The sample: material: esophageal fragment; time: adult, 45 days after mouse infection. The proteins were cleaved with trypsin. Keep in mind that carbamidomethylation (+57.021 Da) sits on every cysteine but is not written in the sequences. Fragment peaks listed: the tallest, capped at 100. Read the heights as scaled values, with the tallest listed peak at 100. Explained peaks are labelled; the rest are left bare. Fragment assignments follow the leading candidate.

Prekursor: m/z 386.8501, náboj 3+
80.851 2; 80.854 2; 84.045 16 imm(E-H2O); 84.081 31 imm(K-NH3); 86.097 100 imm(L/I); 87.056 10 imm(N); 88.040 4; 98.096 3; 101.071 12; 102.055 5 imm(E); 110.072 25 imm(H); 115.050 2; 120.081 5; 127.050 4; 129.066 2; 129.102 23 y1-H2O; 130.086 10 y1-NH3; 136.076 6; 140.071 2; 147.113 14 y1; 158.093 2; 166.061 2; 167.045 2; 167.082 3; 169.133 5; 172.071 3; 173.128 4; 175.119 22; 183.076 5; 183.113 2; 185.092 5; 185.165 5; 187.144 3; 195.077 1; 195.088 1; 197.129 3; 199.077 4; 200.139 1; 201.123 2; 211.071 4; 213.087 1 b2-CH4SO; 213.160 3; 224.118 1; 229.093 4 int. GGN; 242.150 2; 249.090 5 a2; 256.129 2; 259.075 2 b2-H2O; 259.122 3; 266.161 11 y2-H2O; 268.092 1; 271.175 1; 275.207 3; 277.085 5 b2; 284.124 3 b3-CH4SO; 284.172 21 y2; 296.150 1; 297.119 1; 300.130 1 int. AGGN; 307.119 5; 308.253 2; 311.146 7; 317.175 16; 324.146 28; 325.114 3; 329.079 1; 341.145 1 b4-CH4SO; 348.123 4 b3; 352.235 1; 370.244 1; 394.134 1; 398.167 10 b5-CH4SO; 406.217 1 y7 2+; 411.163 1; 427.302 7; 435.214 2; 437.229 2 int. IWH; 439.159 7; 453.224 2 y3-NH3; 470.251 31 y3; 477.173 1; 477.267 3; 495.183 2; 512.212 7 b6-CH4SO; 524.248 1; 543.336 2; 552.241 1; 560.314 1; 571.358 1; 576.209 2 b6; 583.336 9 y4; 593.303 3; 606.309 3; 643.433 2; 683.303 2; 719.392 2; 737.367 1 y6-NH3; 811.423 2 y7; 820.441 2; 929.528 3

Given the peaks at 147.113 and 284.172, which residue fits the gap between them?
The residue mass of histidine (H) is 137.059, which matches the gap of 137.059.

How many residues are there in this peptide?
Residues: 10.

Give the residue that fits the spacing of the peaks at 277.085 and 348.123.
Observed difference: 71.038. Matching residue: alanine (A). Residue mass: 71.037.

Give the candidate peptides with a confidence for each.
M(ox)EAGGNIWHK
ID confidence: near certain, 99%

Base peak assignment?
The ion observed at m/z 86.097 is imm(L/I). It represents the immonium ion of leucine or isoleucine.

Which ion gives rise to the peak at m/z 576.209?
That peak, m/z 576.209, is b6: the first 6 residues (MEAGGN), charge 1+.

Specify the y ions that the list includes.
y1, y2, y3, y4 and y7.

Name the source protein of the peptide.
Crp-related (G4V7B6), residues 24 to 33.